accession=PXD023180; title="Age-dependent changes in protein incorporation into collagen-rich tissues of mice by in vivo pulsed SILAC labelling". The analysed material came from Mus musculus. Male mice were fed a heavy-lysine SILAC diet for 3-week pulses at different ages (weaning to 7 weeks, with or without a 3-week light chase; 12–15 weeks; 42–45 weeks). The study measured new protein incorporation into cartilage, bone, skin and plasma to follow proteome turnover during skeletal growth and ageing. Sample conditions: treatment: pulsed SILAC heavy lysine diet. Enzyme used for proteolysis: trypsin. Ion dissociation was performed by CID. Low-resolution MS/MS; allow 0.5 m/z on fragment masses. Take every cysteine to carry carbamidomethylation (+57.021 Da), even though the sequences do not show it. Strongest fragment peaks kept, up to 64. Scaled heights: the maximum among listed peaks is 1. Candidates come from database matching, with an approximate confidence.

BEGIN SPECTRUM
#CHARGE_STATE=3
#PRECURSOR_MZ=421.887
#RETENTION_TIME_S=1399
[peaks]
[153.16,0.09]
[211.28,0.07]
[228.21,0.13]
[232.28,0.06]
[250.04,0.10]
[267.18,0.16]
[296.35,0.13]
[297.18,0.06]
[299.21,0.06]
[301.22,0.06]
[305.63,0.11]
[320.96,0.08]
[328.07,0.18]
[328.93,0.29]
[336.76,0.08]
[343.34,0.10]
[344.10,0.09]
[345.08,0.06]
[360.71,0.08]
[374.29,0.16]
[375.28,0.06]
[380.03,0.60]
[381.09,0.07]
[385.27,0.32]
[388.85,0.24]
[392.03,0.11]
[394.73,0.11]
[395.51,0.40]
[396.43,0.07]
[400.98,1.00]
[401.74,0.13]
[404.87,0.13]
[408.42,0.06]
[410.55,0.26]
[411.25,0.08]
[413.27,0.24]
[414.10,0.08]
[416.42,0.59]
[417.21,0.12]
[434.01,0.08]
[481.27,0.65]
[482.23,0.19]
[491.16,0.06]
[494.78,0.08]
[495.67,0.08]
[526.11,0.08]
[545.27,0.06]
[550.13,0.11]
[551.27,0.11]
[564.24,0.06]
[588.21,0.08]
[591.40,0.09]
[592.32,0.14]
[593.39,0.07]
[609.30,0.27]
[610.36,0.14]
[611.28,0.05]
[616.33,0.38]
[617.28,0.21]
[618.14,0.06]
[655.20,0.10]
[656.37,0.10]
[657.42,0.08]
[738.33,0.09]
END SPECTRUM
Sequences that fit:
1. M[+15.9949]QHLEQTLNK[+6.0201] (confidence 98%)
Modified residues: oxidation on M1 and a heavy SILAC label on K10
Elemental formula: C46[13C]6H88N16O18S
Calculated mass: 1262.6385 Da
Order not fixed by the main ion series: M1-Q2, T7-L8
Ion assignments: 153.16 (y1); 267.18 (y2); 305.63 (y5(2+)); 328.07 (b5(2+)); 385.27 (a3); 413.27 (b3); 414.10 (b3+i); 481.27 (y4); 482.23 (y4+i); 494.78 (y8(2+)); 592.32 (y5-NH3); 593.39 (y5-NH3+i); 609.30 (y5); 655.20 (b5); 738.33 (y6)